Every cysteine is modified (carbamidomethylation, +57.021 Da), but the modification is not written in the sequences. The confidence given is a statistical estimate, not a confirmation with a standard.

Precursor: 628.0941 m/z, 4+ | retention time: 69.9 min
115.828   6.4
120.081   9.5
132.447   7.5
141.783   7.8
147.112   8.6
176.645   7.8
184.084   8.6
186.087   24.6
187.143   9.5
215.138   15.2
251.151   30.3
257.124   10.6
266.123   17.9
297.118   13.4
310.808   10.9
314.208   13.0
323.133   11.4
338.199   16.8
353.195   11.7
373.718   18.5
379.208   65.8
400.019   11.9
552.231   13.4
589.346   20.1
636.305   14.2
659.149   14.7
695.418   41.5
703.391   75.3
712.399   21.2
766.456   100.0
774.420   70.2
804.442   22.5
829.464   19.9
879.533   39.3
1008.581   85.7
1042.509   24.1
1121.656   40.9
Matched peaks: {"y1 +K": 147.11, "y3 2+ +IL": 187.14, "y6 +ANH": 695.42, "y7 +A": 766.46, "y8 +I": 879.53, "y9 +E": 1008.58, "y10 +I": 1121.66, "y15 2+": 804.44, "b2 +IH": 251.15, "b3 +Q": 379.21, "b5 +PL": 589.35, "b7 +GG": 703.39, "b8 +A": 774.42, "QG internal": 186.09, "GAQ internal": 257.12, "HQ internal": 266.12}
Hits:
1. IHQPLGGAQGQATEIEIAANHILK (99%)
Modified residues: none | Monoisotopic mass: 2508.3449 Da | Explained intensity: 70% | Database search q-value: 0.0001 | Protein: ATP-dependent Clp protease proteolytic subunit (clpP, P63785) | Position in protein: 122-145 | Cleavage: one end was not made by the enzyme | Stretches of unproven order: I1-H2, P4-L5, G10-E14, A19-H21

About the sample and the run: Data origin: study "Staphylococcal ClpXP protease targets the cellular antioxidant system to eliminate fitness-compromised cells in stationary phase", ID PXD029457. The sample was sourced from Staphylococcus aureus. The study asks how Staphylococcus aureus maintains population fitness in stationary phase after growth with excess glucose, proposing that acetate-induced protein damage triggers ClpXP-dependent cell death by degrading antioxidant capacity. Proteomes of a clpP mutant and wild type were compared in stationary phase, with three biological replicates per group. The digestion used trypsin. Source instrument: Orbitrap Fusion Lumos.